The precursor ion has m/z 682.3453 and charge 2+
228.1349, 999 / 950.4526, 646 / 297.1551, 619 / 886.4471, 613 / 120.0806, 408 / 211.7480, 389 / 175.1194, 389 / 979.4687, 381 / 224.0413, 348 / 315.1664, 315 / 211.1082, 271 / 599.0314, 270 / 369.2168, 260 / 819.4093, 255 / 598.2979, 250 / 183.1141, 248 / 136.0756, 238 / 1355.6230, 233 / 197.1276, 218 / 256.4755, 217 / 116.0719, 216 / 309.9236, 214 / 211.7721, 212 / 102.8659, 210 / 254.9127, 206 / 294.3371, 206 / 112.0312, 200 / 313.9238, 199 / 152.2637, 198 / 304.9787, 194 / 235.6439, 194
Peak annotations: 175.1194 [y1], 819.4093 [y6], 950.4526 [y7], 228.1349 [b2], 315.1664 [b3], 211.1082 [b2-NH3], 297.1551 [b3-H2O]
Best hit: LNSVMQQLM[Oxidation]QR, 90% or LNSVM[Oxidation]QQLMQR, 10%
These differ only in where the modification sits.
Molecular formula: C55H98N18O18S2 | Error: +0.9 ppm | Cleavages seen: 5 of 10 | Protein match: Surfactin synthase subunit 1 (srfAA, P27206) | Neutral mass: 1362.676 Da

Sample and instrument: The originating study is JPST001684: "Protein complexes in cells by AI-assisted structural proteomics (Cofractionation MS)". Derived from Bacillus subtilis subsp. subtilis str. 168. Sample details: strain: 168. The enzyme used for digestion was trypsin. Spectrometer: Q Exactive.